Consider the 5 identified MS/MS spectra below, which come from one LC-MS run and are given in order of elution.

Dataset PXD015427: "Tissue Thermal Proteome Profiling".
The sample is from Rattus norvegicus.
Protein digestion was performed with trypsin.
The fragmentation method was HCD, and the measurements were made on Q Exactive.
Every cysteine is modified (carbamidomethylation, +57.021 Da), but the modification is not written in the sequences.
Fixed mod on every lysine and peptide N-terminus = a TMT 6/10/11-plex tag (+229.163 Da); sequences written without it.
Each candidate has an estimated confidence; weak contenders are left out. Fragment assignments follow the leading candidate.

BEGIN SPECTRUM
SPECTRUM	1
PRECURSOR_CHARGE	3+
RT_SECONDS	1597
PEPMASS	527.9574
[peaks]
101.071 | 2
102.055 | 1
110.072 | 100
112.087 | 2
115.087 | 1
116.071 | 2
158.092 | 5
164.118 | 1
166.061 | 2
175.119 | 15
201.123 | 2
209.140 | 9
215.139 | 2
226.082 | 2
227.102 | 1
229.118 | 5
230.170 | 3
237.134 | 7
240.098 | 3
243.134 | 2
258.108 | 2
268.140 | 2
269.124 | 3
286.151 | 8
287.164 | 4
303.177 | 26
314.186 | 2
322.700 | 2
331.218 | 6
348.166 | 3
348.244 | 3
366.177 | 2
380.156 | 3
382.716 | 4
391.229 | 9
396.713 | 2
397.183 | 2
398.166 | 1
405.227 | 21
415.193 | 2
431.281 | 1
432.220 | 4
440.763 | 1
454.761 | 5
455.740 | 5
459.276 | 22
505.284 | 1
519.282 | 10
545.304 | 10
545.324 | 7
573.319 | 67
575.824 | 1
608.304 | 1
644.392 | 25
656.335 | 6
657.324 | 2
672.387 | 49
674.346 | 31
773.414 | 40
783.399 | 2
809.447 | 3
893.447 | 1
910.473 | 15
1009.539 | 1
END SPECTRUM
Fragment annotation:
ion	m/z
y1 +R	175.119
y2 +Q	303.177
y3 +E	432.220
y4 +I	545.304
y5 +E	674.346
y6 +V	773.414
y7 +H	910.473
y7++	455.740
y8 +V	1009.539
b1 +T	331.218
b2 +Q	459.276
b3 +N	573.319
b4 +V	672.387
b5 +H	809.447
b5++	405.227
b6++ +V	454.761
b7++ +E	519.282
b8++ +I	575.824
y1-NH3	158.092
y2-NH3	286.151
y3-NH3	415.193
y5-H2O	656.335
y5-NH3	657.324
y7-NH3	893.447
b5-NH3++	396.713
a2	431.281
a3	545.324
a4	644.392
VE-CO internal	201.123
VH-CO internal	209.140
EI-CO internal	215.139
VE internal	229.118
VH internal	237.134
EQ-H2O internal	240.098
EI internal	243.134
EQ internal	258.108
HVE-H2O internal	348.166
HVE internal	366.177
imm(Q)	101.071
imm(E)	102.055
imm(H)	110.072
imm(R-NH3)	112.087
cleaved tag	230.170
First choice: TQNVHVEIEQR
Probability correct: 0.99
Protein match: Myosin phosphatase Rho-interacting protein (Mprip, Q9ERE6)

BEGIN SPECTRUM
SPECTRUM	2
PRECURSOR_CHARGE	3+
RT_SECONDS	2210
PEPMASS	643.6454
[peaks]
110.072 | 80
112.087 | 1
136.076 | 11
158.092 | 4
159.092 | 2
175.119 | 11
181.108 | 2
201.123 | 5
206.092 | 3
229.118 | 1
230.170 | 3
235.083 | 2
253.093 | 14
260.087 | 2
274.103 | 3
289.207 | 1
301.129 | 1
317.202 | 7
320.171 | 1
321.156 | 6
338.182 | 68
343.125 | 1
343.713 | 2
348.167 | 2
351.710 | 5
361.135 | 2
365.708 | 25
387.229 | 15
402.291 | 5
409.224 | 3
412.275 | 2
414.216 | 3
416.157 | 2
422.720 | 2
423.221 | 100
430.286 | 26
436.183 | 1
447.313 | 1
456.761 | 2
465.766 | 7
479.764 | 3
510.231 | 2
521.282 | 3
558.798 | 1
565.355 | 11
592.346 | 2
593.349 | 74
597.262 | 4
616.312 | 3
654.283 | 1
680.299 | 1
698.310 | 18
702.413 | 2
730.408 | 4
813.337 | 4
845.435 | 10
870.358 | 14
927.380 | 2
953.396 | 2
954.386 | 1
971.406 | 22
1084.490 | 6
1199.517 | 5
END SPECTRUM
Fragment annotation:
ion	m/z
y1 +R	175.119
y2 +Y	338.182
y4 +GD	510.231
y5 +S	597.262
y6 +T	698.310
y7 +D	813.337
y8 +G	870.358
y9 +T	971.406
y10 +I	1084.490
y11 +D	1199.517
b1 +S	317.202
b2 +L	430.286
b3 +Y	593.349
b4 +H	730.408
b4++	365.708
b5 +D	845.435
b5++	423.221
b6++ +I	479.764
b8++ +TG	558.798
b9++ +D	616.312
y1-NH3	158.092
y2-H2O	320.171
y2-NH3	321.156
y3-NH3	436.183
y6-H2O	680.299
y9-H2O	953.396
y9-NH3	954.386
b2-H2O	412.275
b5-H2O++	414.216
b7-H2O++	521.282
a1	289.207
a2	402.291
a3	565.355
a4	702.413
DI-CO internal	201.123
DI internal	229.118
HD internal	253.093
SGD internal	260.087
TGD internal	274.103
YH internal	301.129
GDTS internal	361.135
YHD internal	416.157
imm(H)	110.072
imm(R-NH3)	112.087
imm(Y)	136.076
cleaved tag	230.170
First choice: SLYHDITGDTSGDYR
Probability correct: 0.99

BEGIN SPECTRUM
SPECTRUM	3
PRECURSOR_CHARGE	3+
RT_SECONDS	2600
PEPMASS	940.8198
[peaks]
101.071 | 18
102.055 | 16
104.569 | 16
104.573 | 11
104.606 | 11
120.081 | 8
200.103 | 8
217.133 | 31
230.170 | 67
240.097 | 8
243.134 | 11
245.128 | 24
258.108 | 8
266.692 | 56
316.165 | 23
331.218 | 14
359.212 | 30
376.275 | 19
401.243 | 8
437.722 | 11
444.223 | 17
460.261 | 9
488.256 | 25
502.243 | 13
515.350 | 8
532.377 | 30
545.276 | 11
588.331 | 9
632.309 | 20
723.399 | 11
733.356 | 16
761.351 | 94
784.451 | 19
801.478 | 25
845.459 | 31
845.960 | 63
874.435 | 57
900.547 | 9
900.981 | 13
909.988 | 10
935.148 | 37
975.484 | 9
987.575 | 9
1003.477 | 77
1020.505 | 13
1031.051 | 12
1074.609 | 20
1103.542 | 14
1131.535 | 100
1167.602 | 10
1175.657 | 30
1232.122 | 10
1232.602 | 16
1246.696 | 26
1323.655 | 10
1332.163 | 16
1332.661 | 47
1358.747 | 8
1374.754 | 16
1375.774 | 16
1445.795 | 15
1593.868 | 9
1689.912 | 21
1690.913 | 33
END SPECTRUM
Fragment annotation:
ion	m/z
y1 +K	376.275
y2 +R	532.377
y2++	266.692
y5 +GPD	801.478
y5++	401.243
y6 +V	900.547
y7 +S	987.575
y8 +S	1074.609
y9 +T	1175.657
y9++	588.331
y10 +A	1246.696
y11 +Q	1374.754
y12 +A	1445.795
y12++	723.399
y14 +PF	1689.912
y14++	845.459
b1 +E	359.212
b2 +E	488.256
b3 +G	545.276
b4 +S	632.309
b5 +E	761.351
b6 +L	874.435
b7 +E	1003.477
b8 +Q	1131.535
y2-NH3	515.350
y5-NH3	784.451
y15-NH3++	900.981
a1	331.218
a2	460.261
a5	733.356
a7	975.484
a8	1103.542
precursor-NH3+++	935.148
AQ internal	200.103
PF-CO internal	217.133
EQ-H2O internal	240.097
EL internal	243.134
PF internal	245.128
EQ internal	258.108
PFA internal	316.165
QPFA internal	444.223
imm(Q)	101.071
imm(E)	102.055
imm(F)	120.081
cleaved tag	230.170
y14++ isotope	845.960
y14 isotope	1690.913
First choice: EEGSELEQPFAQATSSVGPDRK
Probability correct: 0.99

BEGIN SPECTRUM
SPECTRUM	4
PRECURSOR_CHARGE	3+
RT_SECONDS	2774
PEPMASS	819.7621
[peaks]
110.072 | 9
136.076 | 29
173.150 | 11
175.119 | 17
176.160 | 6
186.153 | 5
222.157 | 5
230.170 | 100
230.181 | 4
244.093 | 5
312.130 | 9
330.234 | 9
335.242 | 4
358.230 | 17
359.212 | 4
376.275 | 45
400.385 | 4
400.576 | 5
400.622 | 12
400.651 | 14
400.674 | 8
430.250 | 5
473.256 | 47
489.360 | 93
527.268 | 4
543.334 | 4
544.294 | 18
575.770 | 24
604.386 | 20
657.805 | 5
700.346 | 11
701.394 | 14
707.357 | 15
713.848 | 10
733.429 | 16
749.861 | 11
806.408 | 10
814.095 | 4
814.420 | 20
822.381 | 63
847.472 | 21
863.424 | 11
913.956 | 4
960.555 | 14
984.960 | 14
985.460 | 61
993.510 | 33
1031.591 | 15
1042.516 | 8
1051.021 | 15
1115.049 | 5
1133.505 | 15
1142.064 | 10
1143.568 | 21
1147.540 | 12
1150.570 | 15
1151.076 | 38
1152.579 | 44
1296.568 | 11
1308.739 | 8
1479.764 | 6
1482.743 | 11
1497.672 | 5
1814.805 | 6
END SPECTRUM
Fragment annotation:
ion	m/z
y1 +K	376.275
y2 +L	489.360
y3 +D	604.386
y4 +E	733.429
y5 +N	847.472
y6 +L	960.555
y7 +A	1031.591
b1 +Q	358.230
b2 +D	473.256
b3 +A	544.294
b4 +Y	707.357
b5 +D	822.381
b8++ +GRD	575.770
b10++ +YI	713.848
b15++	984.960
b3-NH3	527.268
b8-NH3	1133.505
b9-NH3	1296.568
a1	330.234
NE internal	244.093
imm(Y)	136.076
cleaved tag	230.170
First choice: QDAYDGRDYIALNEDLK
Probability correct: 0.99

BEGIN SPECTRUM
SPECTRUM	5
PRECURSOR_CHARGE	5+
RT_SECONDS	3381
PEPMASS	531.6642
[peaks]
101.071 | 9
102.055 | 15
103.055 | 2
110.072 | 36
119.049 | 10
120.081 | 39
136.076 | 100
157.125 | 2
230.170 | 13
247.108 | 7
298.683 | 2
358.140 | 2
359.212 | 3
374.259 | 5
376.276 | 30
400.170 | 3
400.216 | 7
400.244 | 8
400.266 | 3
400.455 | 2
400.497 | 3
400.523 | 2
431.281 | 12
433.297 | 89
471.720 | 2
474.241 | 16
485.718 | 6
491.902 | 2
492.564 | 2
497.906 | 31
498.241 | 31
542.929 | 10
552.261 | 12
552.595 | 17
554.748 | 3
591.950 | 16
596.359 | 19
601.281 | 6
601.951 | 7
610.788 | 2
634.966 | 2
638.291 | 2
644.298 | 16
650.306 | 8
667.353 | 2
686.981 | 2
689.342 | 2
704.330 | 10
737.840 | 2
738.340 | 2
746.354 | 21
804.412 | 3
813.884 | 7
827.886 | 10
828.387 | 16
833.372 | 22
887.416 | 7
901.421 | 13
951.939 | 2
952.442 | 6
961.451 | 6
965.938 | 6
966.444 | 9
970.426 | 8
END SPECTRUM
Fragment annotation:
ion	m/z
y1 +K	376.276
y2 +G	433.297
y3 +Y	596.359
y3++	298.683
b1 +E	359.212
b2 +D	474.241
b4 +TE	704.330
b5 +E	833.372
b6 +H	970.426
b6++	485.718
b8++ +HL	610.788
b10++ +RD	746.354
b10+++	497.906
b11++ +Y	827.886
b11+++	552.261
b12++ +F	901.421
b12+++	601.281
b13++ +E	965.938
b13+++	644.298
b14+++ +Q	686.981
b10-NH3++	737.840
imm(Q)	101.071
imm(E)	102.055
imm(H)	110.072
imm(F)	120.081
imm(Y)	136.076
cleaved tag	230.170
b10+++ isotope	498.241
b11+++ isotope	552.595
b10-NH3++ isotope	738.340
b11++ isotope	828.387
b13++ isotope	966.444
First choice: EDTEEHHLRDYFEQYGK
Probability correct: 0.99
Protein match: Heterogeneous nuclear ribonucleoprotein A1 (Hnrnpa1, P04256)